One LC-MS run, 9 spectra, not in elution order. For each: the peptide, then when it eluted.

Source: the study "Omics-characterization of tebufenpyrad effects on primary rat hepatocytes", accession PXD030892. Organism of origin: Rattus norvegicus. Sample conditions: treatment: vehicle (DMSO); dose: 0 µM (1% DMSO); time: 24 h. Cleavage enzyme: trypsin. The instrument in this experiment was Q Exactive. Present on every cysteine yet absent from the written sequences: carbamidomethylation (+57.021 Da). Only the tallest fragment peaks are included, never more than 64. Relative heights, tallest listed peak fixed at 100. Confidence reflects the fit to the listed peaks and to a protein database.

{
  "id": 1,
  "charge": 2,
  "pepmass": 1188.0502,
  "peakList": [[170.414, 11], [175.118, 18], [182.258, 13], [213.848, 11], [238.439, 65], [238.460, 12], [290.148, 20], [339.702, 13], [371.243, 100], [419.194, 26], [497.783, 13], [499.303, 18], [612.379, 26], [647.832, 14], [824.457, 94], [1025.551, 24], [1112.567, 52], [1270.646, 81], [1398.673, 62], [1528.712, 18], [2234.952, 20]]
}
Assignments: 175.118: y1 | 371.243: y3 | 499.303: y4 | 612.379: y5 | 824.457: y7 | 1025.551: y9 | 1112.567: y10 | 1270.646: y12 | 1398.673: y14 | 290.148: b3 | 419.194: b4
Interpretation: AAFEWNEEGAGTSSNPDLQPVR
Reliability: 99%
Elution time: 46.1 minutes

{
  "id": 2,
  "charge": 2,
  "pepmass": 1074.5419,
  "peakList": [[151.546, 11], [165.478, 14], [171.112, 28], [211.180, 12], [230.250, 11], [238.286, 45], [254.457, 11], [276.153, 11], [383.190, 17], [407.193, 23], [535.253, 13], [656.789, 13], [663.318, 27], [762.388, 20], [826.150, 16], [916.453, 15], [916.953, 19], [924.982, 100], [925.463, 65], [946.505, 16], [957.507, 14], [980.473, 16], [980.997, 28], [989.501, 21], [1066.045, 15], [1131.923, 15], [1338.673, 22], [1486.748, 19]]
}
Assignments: 276.153: y2 | 407.193: y3 | 535.253: y4 | 663.318: y5 | 762.388: y6 | 946.505: y8 | 1338.673: y11 | 924.982: y16^2+ | 989.501: y17^2+ | 171.112: b2 | 957.507: b9 | 916.453: y16-17^2+ | 980.473: y17-18^2+ | 980.997: y17-17^2+ | 1066.045: precursor-17^2+ | 916.953: y16-17^2+ 13C
Interpretation: AVEPLGDKFNMALVQQMEK
Reliability: 99%
Elution time: 56.9 minutes

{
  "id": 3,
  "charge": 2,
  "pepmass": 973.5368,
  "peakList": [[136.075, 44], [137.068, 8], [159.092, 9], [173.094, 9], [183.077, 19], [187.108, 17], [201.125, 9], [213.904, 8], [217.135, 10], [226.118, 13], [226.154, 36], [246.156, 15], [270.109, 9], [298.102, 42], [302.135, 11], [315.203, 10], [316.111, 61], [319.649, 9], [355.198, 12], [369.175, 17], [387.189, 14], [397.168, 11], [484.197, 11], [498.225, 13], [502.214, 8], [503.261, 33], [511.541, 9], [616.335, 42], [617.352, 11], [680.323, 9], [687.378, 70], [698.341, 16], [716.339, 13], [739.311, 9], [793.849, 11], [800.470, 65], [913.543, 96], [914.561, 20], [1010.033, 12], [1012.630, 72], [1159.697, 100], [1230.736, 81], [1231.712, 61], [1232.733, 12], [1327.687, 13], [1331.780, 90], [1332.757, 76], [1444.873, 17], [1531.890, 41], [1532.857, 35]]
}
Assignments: 246.156: y2 | 503.261: y4 | 616.335: y5 | 687.378: y6 | 800.470: y7 | 913.543: y8 | 1012.630: y9 | 1159.697: y10 | 1230.736: y11 | 1331.780: y12 | 1444.873: y13 | 1531.890: y14 | 316.111: b3 | 502.214: b5 | 716.339: b7 | 183.077: b2-18 | 298.102: b3-18 | 397.168: b4-18 | 484.197: b5-18 | 698.341: b7-18 | 173.094: a2 | 187.108: VS internal | 201.125: SL internal | 302.135: DVS internal
Interpretation: EADVSLTAFVLIALQEAR
Reliability: 99%
Elution time: 89.7 minutes

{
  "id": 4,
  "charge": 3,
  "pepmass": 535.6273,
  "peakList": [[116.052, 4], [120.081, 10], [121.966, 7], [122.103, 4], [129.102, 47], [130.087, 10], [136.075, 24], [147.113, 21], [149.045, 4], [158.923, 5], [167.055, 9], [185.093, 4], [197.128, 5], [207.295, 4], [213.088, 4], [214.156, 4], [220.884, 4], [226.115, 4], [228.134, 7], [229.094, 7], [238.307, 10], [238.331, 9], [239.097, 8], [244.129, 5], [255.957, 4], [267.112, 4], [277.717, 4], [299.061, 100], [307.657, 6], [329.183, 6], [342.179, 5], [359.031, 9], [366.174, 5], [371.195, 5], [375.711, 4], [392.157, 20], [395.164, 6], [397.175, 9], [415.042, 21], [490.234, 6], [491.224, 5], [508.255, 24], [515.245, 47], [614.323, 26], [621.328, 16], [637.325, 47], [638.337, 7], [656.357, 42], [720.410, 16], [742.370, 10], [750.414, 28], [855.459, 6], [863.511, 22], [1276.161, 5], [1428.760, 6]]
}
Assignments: 147.113: y1 | 637.325: y5 | 750.414: y6 | 375.711: y6^2+ | 863.511: y7 | 244.129: b2 | 515.245: b5 | 614.323: b6 | 307.657: b6^2+ | 742.370: b7 | 855.459: b8 | 129.102: y1-18 | 130.087: y1-17 | 226.115: b2-18 | 329.183: KEA internal | 342.179: INN internal | 371.195: EAAV internal | 392.157: NNY internal | 491.224: NNYV internal | 136.075: immonium Y
Interpretation: DKEAAVQLINNYVK
Reliability: 99%
Elution time: 46.7 minutes

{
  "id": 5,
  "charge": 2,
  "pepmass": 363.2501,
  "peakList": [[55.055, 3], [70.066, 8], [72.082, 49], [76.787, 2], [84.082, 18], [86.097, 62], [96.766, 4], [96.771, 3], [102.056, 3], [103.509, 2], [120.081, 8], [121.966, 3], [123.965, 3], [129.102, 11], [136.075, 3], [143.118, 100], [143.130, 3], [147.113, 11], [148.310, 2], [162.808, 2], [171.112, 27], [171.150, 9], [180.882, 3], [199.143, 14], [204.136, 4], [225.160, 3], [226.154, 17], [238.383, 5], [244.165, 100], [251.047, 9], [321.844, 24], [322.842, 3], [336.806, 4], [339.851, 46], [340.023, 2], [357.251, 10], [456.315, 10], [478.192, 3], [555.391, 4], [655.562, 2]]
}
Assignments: 147.113: y1 | 244.165: y2 | 357.251: y3 | 456.315: y4 | 555.391: y5 | 171.112: b2 | 129.102: y1-18 | 226.154: y2-18 | 143.118: a2 | 171.150: VV-28 internal | 199.143: VV internal | 70.066: immonium P | 72.082: immonium V | 84.082: immonium K-17 | 86.097: immonium L/I
Interpretation: GLVVIPK
Reliability: 98%
Elution time: 35.2 minutes

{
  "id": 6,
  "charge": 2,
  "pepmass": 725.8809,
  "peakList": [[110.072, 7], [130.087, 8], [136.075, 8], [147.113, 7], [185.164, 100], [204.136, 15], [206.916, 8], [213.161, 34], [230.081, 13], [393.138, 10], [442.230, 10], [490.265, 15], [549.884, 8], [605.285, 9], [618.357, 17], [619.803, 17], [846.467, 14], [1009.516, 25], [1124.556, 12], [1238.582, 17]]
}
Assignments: 147.113: y1 | 204.136: y2 | 490.265: y5 | 618.357: y6 | 846.467: y8 | 1009.516: y9 | 1124.556: y10 | 1238.582: y11 | 619.803: y11^2+ | 213.161: b2 | 442.230: b4 | 605.285: b5 | 130.087: y1-17 | 185.164: a2 | 393.138: NDY internal | 136.075: immonium Y
Interpretation: VINDYVEKGTQGK
Reliability: 99%
Elution time: 19.4 minutes

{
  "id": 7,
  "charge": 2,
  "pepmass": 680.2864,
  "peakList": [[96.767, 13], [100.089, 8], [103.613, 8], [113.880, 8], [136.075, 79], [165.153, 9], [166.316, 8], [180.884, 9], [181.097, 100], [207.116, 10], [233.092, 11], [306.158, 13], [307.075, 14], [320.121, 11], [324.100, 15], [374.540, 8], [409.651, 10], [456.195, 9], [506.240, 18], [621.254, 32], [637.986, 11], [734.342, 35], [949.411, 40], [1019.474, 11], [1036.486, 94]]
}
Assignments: 306.158: y2 | 506.240: y4 | 621.254: y5 | 734.342: y6 | 1036.486: y9 | 324.100: b2 | 136.075: immonium Y
Interpretation: YCSSQIDAEMR
Reliability: 99%
Elution time: 26.2 minutes

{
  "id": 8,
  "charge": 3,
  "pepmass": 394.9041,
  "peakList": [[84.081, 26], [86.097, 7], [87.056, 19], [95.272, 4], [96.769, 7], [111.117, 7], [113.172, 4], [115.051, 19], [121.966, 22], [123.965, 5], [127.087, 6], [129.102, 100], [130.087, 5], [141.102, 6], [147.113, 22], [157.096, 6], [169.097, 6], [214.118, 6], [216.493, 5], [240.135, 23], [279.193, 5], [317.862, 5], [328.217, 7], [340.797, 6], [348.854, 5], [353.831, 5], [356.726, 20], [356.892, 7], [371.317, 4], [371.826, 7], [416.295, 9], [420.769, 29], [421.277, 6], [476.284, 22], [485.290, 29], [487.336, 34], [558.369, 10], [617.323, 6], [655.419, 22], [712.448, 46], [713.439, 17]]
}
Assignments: 147.113: y1 | 416.295: y3 | 487.336: y4 | 558.369: y5 | 655.419: y6 | 328.217: y6^2+ | 712.448: y7 | 356.726: y7^2+ | 420.769: y8^2+ | 485.290: y9^2+ | 115.051: b2 | 214.118: b3 | 129.102: y1-18 | 130.087: y1-17 | 476.284: y9-18^2+ | 87.056: a2 | 141.102: PA-28 internal | 157.096: GV internal | 169.097: PA internal | 240.135: PAA internal | 84.081: immonium K-17 | 86.097: immonium L/I
Interpretation: GGVEKGPAALRK
Reliability: 99%
Elution time: 5.5 minutes

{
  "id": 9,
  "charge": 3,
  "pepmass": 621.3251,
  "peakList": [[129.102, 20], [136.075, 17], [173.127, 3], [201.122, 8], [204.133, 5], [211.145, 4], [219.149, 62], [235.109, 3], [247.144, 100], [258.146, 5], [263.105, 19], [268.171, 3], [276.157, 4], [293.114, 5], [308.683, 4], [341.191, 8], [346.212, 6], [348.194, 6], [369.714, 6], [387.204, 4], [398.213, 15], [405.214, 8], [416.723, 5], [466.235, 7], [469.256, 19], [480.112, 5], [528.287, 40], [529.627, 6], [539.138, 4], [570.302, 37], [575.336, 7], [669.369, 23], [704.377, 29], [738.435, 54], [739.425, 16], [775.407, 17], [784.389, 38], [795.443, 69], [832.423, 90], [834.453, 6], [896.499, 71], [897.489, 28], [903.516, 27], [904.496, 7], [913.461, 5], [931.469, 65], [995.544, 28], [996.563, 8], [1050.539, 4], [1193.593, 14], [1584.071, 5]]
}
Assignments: 204.133: y2 | 341.191: y3 | 398.213: y4 | 469.256: y5 | 570.302: y6 | 669.369: y7 | 784.389: y8 | 931.469: y9 | 466.235: y9^2+ | 575.336: b5 | 704.377: b6 | 775.407: b7 | 832.423: b8 | 416.723: b8^2+ | 1193.593: b11 | 129.102: y1-18 | 913.461: y9-18 | 136.075: immonium Y
Interpretation: GRVVYEAGVFDVTAGHGK
Reliability: 99%
Looks chimeric with: VFVTGPLPAQGR, 2+, precursor 621.35. Ions: 247.144: b2 | 346.212: b3 | 528.287: y5 | 795.443: y8 | 896.499: y9
Elution time: 37.8 minutes